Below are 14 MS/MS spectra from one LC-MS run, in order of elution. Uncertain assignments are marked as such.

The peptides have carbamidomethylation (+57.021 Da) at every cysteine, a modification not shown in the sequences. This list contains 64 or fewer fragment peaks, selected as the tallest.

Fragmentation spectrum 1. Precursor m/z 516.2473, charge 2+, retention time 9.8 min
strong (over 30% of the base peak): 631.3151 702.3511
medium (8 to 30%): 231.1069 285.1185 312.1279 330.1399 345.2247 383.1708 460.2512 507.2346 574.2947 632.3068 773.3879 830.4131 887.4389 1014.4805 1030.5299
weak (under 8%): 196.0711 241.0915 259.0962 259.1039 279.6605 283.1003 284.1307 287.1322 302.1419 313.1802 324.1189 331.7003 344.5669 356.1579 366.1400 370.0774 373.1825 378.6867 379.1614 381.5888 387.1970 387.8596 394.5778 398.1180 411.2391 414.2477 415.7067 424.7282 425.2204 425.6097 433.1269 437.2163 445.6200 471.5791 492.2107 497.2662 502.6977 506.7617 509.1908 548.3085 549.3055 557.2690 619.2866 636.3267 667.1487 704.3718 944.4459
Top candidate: SGGGAQSSPQR
Confidence in the match: very strong, 99%
Close rivals: none
Theoretical neutral mass: 1030.4792 Da
Matched intensity: 42%
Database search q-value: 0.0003
Precursor neutral mass: 1030.480 Da
What each peak is:
231.1069 → a(4)
241.0915 → b(4)-H2O
259.1039 → b(4)
287.1322 → int. AQS
312.1279 → b(5)-H2O
330.1399 → b(5)
378.6867 → y(7)-NH3++
387.1970 → y(7)++
415.7067 → y(8)++
507.2346 → prec-H2O++
557.2690 → y(5)-NH3
574.2947 → y(5)
702.3511 → y(6)
773.3879 → y(7)
830.4131 → y(8)
887.4389 → y(9)
944.4459 → y(10)

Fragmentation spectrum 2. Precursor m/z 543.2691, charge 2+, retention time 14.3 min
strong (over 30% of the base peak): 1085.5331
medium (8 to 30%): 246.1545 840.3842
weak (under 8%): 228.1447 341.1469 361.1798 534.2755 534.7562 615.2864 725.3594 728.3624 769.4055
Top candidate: [Gln->pyro-Glu]-QGATIRDDAR
Confidence in the match: strong, 90%
Close rivals: none
Theoretical neutral mass: 1084.5261 Da
Matched intensity: 99%
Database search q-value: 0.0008
Precursor neutral mass: 1084.524 Da
What each peak is:
228.1447 → y(2)-H2O
246.1545 → y(2)
341.1469 → b(4)
361.1798 → y(3)
534.2755 → prec-H2O++
534.7562 → prec-NH3++
615.2864 → y(5)-NH3
725.3594 → b(7)
728.3624 → y(6)-NH3
840.3842 → b(8)
1085.5331 → prec

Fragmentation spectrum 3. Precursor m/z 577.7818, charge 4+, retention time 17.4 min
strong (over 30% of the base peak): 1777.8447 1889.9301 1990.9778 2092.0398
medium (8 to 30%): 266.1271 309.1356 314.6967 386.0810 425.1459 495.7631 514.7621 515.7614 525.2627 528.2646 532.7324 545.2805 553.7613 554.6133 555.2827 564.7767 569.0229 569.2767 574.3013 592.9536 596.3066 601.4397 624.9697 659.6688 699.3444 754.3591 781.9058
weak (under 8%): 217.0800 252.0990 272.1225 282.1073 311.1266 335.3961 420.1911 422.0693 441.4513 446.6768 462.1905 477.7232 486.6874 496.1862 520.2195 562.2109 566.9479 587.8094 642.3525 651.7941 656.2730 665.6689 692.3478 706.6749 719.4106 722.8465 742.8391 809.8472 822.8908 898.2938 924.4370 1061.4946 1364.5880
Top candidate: DTTTLDREGETTGTSDVRPTR
Confidence in the match: strong, 90%
Close rivals: none
Theoretical neutral mass: 2307.0939 Da
Matched intensity: 41%
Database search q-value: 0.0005
Precursor neutral mass: 2307.098 Da
What each peak is:
217.0800 → b(2)
314.6967 → y(5)++
545.2805 → y(10)++
554.6133 → y(15)+++
592.9536 → y(16)+++
651.7941 → b(12)-H2O++
822.8908 → y(15)-NH3++
1889.9301 → y(17)
1990.9778 → y(18)
2092.0398 → y(19)

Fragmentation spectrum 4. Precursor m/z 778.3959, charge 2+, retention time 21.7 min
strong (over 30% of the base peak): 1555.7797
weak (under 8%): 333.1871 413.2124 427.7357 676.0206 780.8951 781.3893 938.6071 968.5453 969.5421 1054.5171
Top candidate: VMNNEPNVRPVMR
Confidence in the match: weak, 60%
Close rivals: something else - weak, 40%
Precursor neutral mass: 1554.777 Da
What each peak is:
427.7357 → y(7)-NH3++
968.5453 → y(8)
969.5421 → y(8) isotope
1054.5171 → b(9)
1555.7797 → prec

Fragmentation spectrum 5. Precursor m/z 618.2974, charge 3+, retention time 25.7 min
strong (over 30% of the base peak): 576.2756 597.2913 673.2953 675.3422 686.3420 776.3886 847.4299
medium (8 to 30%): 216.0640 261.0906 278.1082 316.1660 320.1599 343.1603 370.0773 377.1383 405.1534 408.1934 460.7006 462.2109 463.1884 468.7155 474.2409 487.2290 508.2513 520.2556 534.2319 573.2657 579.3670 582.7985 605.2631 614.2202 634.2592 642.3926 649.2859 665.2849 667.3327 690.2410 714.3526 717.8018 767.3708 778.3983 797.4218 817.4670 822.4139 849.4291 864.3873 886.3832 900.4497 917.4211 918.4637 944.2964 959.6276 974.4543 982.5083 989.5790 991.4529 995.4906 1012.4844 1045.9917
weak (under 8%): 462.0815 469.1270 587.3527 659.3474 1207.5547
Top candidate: NYNATTAQAAATVATDGGR
Confidence in the match: very strong, 99%
Close rivals: none
Theoretical neutral mass: 1851.8711 Da
Matched intensity: 34%
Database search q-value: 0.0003
Precursor neutral mass: 1851.870 Da
What each peak is:
261.0906 → b(2)-NH3
278.1082 → b(2)
463.1884 → b(4)
487.2290 → y(5)-H2O
576.2756 → y(6)
665.2849 → b(6)
675.3422 → y(7)
776.3886 → y(8)
847.4299 → y(9)
864.3873 → b(8)
900.4497 → y(10)-H2O
917.4211 → b(9)-H2O
918.4637 → y(10)

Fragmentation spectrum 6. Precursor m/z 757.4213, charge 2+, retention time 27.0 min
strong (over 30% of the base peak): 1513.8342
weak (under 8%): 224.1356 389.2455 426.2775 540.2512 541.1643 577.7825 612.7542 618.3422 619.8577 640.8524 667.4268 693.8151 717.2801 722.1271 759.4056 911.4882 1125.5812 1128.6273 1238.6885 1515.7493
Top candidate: RGLVQINDTGAIEK
Confidence in the match: strong, 90%
Close rivals: none
Theoretical neutral mass: 1512.8260 Da
Matched intensity: 85%
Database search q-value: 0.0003
Precursor neutral mass: 1512.828 Da
What each peak is:
389.2455 → y(3)
426.2775 → b(4)
618.3422 → y(6)
619.8577 → b(12)++
667.4268 → b(6)
1125.5812 → b(11)
1238.6885 → b(12)
1513.8342 → prec

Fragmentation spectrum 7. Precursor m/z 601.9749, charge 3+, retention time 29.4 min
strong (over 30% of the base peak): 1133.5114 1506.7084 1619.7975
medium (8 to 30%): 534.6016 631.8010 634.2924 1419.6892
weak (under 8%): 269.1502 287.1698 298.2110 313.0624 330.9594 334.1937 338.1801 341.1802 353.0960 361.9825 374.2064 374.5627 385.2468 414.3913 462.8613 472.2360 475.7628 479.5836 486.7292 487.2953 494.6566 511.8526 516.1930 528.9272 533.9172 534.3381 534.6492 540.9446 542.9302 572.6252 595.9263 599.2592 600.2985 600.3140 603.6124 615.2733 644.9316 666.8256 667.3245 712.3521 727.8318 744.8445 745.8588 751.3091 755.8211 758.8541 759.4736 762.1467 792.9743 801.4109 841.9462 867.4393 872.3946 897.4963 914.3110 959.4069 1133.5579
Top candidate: ALLSSAKPESSVDEGWK
Confidence in the match: strong, 90%
Close rivals: none
Theoretical neutral mass: 1802.9050 Da
Matched intensity: 60%
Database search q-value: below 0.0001
Precursor neutral mass: 1802.903 Da
What each peak is:
287.1698 → int. SAK
298.2110 → b(3)
374.2064 → int. SSAK
385.2468 → b(4)
634.2924 → y(5)
666.8256 → y(12)++
667.3245 → y(12)++ isotope
744.8445 → y(14)-H2O++
897.4963 → b(9)
1133.5114 → y(10)
1419.6892 → y(13)
1506.7084 → y(14)
1619.7975 → y(15)

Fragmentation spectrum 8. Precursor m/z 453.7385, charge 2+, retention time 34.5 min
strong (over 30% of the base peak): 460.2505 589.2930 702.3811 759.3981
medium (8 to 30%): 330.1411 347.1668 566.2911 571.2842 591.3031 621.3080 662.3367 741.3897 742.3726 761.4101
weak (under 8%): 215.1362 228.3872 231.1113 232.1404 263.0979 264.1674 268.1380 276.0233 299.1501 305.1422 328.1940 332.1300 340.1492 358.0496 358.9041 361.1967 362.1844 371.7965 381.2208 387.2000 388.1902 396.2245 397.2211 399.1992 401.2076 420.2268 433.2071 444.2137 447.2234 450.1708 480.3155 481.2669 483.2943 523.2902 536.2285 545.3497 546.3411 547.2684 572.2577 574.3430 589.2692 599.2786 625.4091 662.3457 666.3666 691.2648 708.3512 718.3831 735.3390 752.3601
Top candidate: FGLELDGR
Confidence in the match: very strong, 99%
Close rivals: none
Theoretical neutral mass: 905.4607 Da
Matched intensity: 65%
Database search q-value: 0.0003
Precursor neutral mass: 905.462 Da
What each peak is:
232.1404 → y(2)
330.1411 → y(3)-NH3
347.1668 → y(3)
447.2234 → b(4)
460.2505 → y(4)
571.2842 → y(5)-H2O
589.2930 → y(5)
702.3811 → y(6)
741.3897 → y(7)-H2O
742.3726 → y(7)-NH3
759.3981 → y(7)

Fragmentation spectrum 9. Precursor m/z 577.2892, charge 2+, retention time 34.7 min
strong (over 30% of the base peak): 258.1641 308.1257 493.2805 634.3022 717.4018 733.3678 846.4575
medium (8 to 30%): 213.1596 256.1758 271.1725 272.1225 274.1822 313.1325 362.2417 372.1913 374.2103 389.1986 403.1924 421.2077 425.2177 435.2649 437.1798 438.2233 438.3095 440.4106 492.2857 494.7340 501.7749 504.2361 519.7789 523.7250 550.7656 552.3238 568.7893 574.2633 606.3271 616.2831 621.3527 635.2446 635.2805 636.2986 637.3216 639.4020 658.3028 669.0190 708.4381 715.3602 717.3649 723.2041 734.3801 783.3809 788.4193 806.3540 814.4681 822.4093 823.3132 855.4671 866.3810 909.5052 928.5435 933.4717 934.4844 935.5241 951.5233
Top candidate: AM[Oxidation]FALGDGTVR
Confidence in the match: strong, 90%
Close rivals: none
Theoretical neutral mass: 1152.5597 Da
Matched intensity: 8%
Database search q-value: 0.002
Precursor neutral mass: 1152.564 Da
What each peak is:
256.1758 → y(2)-H2O
274.1822 → y(2)
437.1798 → b(4)
717.4018 → y(7)
788.4193 → y(8)

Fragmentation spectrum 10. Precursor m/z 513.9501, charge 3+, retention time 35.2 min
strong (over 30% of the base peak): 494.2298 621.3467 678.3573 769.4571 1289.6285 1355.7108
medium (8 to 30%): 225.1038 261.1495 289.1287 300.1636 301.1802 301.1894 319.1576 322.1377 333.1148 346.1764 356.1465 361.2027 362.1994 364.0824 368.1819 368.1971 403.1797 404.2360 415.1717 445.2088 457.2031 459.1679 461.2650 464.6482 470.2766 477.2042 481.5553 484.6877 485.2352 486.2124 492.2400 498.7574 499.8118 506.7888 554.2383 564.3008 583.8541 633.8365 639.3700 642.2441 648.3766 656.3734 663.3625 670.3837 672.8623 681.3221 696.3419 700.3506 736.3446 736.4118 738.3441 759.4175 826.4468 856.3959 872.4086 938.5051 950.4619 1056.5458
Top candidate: ALDLDDKIGNLAPGK
Confidence in the match: strong, 90%
Close rivals: none
Theoretical neutral mass: 1538.8304 Da
Matched intensity: 25%
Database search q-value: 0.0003
Precursor neutral mass: 1538.828 Da
What each peak is:
301.1894 → y(3)
459.1679 → int. DLDD
506.7888 → y(10)++
564.3008 → y(11)++
656.3734 → y(7)
678.3573 → y(13)++
769.4571 → y(8)
1355.7108 → y(13)

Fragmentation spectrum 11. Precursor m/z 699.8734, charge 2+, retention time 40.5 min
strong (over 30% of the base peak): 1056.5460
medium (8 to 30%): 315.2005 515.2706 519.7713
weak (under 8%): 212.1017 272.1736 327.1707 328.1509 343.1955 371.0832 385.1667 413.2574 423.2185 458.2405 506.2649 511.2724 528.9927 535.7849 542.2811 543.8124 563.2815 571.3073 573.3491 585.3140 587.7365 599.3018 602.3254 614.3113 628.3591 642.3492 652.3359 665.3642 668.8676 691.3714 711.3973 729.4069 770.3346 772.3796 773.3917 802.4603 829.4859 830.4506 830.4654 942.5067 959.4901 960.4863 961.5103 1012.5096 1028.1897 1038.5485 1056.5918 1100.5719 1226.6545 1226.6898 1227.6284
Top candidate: ATGLPETTLGWPR
Confidence in the match: very strong, 99%
Close rivals: none
Theoretical neutral mass: 1397.7303 Da
Matched intensity: 77%
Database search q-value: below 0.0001
Precursor neutral mass: 1397.732 Da
What each peak is:
212.1017 → b(3)-H2O
272.1736 → y(2)
315.2005 → a(4)
328.1509 → int. PET
343.1955 → b(4)
458.2405 → int. TLGW
515.2706 → y(4)
519.7713 → y(9)-H2O++
542.2811 → int. PETTL
585.3140 → y(10)++
599.3018 → int. PETTLG
628.3591 → y(5)
652.3359 → b(7)-H2O
691.3714 → prec-NH3++
711.3973 → y(6)-H2O
729.4069 → y(6)
830.4506 → y(7)
959.4901 → y(8)
960.4863 → y(8) isotope
1038.5485 → y(9)-H2O
1056.5460 → y(9)
1226.6545 → y(11)

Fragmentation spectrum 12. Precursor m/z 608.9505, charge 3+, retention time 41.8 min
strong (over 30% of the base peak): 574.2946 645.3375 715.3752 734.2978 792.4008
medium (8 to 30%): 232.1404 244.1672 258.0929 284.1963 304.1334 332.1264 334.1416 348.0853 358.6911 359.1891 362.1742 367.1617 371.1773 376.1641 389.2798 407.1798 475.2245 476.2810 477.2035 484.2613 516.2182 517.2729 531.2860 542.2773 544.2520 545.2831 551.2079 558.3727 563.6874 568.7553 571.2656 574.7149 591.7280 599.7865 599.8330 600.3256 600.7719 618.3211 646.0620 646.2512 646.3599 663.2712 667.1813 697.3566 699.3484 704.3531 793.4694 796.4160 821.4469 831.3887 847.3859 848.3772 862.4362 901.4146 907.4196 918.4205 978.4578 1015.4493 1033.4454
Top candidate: DPYTGEAIADFAVNDAR
Confidence in the match: very strong, 99%
Close rivals: none
Theoretical neutral mass: 1823.8326 Da
Matched intensity: 40%
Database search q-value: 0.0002
Precursor neutral mass: 1823.830 Da
What each peak is:
334.1416 → int. ADF
362.1742 → int. PYT
475.2245 → y(4)
477.2035 → b(4)
516.2182 → b(5)-H2O
574.2946 → y(5)
645.3375 → y(6)
663.2712 → b(6)
734.2978 → b(7)
792.4008 → y(7)
847.3859 → b(8)
907.4196 → y(8)
918.4205 → b(9)
978.4578 → y(9)
1015.4493 → b(10)-H2O
1033.4454 → b(10)

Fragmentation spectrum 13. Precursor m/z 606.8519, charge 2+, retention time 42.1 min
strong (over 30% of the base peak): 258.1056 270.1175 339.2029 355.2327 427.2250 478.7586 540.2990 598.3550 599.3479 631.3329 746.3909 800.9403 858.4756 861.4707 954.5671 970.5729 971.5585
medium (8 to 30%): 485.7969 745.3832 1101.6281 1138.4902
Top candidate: QLLINEDVLR
Confidence in the match: strong, 90%
Close rivals: none
Theoretical neutral mass: 1211.6874 Da
Matched intensity: 34%
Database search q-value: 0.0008
Precursor neutral mass: 1211.689 Da
What each peak is:
355.2327 → b(3)
631.3329 → y(5)
745.3832 → y(6)
858.4756 → y(7)
971.5585 → y(8)

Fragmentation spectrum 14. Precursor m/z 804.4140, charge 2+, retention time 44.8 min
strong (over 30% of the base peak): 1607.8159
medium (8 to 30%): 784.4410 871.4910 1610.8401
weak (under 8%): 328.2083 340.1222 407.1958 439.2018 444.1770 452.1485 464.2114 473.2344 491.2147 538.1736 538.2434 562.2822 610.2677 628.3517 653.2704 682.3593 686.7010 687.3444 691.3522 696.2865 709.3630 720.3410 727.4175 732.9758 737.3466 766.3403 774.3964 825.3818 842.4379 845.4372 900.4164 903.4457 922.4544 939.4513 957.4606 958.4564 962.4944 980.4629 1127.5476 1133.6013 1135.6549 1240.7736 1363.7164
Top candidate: FPETYVSGVPVWAR
Confidence in the match: strong, 90%
Close rivals: none
Theoretical neutral mass: 1606.8144 Da
Matched intensity: 50%
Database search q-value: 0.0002
Precursor neutral mass: 1606.813 Da
What each peak is:
628.3517 → y(5)
682.3593 → y(12)++
727.4175 → y(6)
737.3466 → b(6)
784.4410 → y(7)
980.4629 → b(9)
1133.6013 → y(10)
1607.8159 → prec

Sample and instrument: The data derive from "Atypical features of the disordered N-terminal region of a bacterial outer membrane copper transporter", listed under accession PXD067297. Biological source: Caulobacter vibrioides NA1000. The proteins underwent trypsin digestion. Instrument = timsTOF Pro.